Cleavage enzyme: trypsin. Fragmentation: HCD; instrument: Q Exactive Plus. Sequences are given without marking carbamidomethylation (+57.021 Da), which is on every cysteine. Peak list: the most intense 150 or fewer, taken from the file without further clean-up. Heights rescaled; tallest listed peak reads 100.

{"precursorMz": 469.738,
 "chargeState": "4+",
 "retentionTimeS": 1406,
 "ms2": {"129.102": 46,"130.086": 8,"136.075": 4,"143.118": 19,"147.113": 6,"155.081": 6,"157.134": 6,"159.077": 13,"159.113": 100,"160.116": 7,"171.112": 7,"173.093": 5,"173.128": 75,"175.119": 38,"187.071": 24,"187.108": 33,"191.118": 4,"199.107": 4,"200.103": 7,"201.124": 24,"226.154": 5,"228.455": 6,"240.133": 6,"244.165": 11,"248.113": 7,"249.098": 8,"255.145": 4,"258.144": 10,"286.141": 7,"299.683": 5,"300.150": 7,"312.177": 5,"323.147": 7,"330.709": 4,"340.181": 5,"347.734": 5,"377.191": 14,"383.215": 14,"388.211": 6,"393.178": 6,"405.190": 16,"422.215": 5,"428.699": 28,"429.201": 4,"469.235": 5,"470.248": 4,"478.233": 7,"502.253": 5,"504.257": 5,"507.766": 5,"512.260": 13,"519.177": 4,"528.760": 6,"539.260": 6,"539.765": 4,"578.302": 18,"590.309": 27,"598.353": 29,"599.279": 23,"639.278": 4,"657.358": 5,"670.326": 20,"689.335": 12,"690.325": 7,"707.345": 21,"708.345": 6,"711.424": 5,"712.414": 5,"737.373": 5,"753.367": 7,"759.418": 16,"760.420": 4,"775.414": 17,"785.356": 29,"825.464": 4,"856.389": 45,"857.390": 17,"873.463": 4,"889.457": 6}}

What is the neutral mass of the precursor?
Neutral mass: 1874.923 Da; formula: (m/z − 1.00728) × 4.

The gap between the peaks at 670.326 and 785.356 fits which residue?
Subtraction gives 115.030, which matches the residue mass of aspartate (D) (115.027).

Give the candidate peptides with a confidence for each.
QHGVVGEITVADASEAHR, probability 99%

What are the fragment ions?
- 175.12: y1
- 248.11: b2-H2O
- 249.10: b2-NH3
- 286.14: y8³⁺
- 300.15: y5²⁺
- 312.18: y2
- 323.15: b3
- 383.22: y3
- 393.18: y7²⁺
- 405.19: b4-NH3
- 422.22: b4
- 428.70: y8²⁺
- 429.20: y8²⁺+i
- 478.23: y9²⁺
- 504.26: b5-NH3
- 512.26: y4
- 528.76: y10²⁺
- 578.30: b6
- 599.28: y5
- 670.33: y6
- 689.34: b7-H2O
- 690.33: b7-NH3
- 707.35: b7
- 708.35: b7+i
- 785.36: y7
- 856.39: y8
- 857.39: y8+i

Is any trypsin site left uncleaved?
No, none.

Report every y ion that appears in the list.
y1, y2, y3, y4, y5, y6, y7, y8, y9 and y10.

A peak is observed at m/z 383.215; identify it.
m/z 383.215 corresponds to y3, i.e. the last 3 residues (AHR), charge 1+.